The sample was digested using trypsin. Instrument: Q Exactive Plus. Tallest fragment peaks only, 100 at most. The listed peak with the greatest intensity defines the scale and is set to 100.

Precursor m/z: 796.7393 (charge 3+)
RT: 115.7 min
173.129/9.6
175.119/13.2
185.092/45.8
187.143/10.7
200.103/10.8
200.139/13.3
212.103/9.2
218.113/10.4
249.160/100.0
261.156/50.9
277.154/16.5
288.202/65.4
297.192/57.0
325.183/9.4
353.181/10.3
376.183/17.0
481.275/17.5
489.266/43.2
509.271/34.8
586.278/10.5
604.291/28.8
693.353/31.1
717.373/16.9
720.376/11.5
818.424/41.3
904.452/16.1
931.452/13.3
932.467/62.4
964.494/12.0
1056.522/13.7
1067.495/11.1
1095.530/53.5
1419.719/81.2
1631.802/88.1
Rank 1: YLPSPAKPDPNLYNTLDLN(deam)GGK, high, 99%
Modified residues: deamidation on N19 | Calculated monoisotopic mass: 2387.2009 Da | Intensity explained: 78% | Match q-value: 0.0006 | Precursor neutral mass: 2387.196 Da | Residues whose order the peaks leave open: Y1-L2, P3-S4, P5-K7, P8-D9, P10-L12, G20-K22
Peak labels: int PS 185.092, int AK 200.139, int PN 212.103, a2 249.160, y3 261.156, b2 277.154, int PAK 297.192, int PSPA 353.181, y4 376.183, int PSPAK 481.275, y5 489.266, int PAKPD 509.271, y6-H2O 586.278, y6 604.291, y7 717.373, y8 818.424, y9 932.467, y18(2+) 964.494, y10 1095.530, y13 1419.719, y15 1631.802